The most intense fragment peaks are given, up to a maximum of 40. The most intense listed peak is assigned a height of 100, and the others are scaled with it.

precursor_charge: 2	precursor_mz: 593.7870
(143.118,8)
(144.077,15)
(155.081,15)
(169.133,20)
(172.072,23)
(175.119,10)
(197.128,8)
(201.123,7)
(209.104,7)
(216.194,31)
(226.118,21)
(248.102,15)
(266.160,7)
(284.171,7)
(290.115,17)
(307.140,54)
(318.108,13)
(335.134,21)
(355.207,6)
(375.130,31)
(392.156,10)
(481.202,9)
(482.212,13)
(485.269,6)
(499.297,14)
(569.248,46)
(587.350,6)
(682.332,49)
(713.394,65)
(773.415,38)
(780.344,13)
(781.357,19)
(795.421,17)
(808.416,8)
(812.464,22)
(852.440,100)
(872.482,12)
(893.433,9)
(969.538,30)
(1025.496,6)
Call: [+57.0215]-NYGLLSC[+57.0215]FR [70%] / something else [30%]
Measured neutral mass: 1185.559 Da
Assignments:
(143.118,8) [?]
(144.077,15) [a1]
(155.081,15) [?]
(169.133,20) [?]
(172.072,23) [b1]
(175.119,10) [y1]
(197.128,8) [?]
(201.123,7) [internal-LS]
(209.104,7) [?]
(216.194,31) [?]
(226.118,21) [?]
(248.102,15) [?]
(266.160,7) [?]
(284.171,7) [?]
(290.115,17) [?]
(307.140,54) [a2]
(318.108,13) [b2-17]
(335.134,21) [b2]
(355.207,6) [?]
(375.130,31) [b3-17]
(392.156,10) [b3]
(481.202,9) [?]
(482.212,13) [y3]
(485.269,6) [?]
(499.297,14) [?]
(569.248,46) [y4]
(587.350,6) [?]
(682.332,49) [y5]
(713.394,65) [?]
(773.415,38) [?]
(780.344,13) [?]
(781.357,19) [?]
(795.421,17) [y6]
(808.416,8) [?]
(812.464,22) [?]
(852.440,100) [y7]
(872.482,12) [?]
(893.433,9) [?]
(969.538,30) [?]
(1025.496,6) [?]

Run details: Species of origin: Bos taurus. The sample: material: anterior pituitary; treatment: high plane of nutrition; time: 21 weeks of age. For digestion, trypsin was used. Note that the data were acquired on Q Exactive HF with HCD fragmentation.